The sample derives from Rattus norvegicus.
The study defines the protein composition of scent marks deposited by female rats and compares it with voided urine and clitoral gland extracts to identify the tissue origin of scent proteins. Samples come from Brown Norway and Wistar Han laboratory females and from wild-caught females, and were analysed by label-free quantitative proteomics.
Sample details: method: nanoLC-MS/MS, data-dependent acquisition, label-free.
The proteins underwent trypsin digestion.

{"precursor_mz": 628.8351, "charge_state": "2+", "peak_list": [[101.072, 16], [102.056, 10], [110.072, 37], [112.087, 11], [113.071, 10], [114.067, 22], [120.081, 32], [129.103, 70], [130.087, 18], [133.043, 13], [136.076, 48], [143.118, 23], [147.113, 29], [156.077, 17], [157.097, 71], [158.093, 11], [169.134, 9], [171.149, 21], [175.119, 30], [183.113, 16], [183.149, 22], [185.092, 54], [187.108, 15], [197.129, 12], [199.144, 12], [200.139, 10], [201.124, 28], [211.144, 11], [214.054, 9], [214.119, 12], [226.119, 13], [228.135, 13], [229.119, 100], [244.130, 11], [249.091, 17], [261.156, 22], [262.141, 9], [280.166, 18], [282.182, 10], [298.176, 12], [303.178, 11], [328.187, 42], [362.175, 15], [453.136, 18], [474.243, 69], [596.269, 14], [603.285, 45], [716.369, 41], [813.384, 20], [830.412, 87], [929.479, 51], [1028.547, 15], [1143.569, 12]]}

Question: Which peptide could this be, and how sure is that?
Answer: IDVVNLEGNQR
Est. probability: 99%
Runners-up: none

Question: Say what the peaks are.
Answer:
101.072  imm Q
102.056  imm E
112.087  imm R-NH3
158.093  y1-NH3
171.149  int. VV-CO
175.119  y1
199.144  int. VV
200.139  int. NL-CO
201.124  a2
214.119  int. VN
228.135  int. NL
229.119  b2
303.178  y2
328.187  b3
474.243  y4
603.285  y5
716.369  y6
813.384  y7-NH3
830.412  y7
929.479  y8
1028.547  y9
1143.569  y10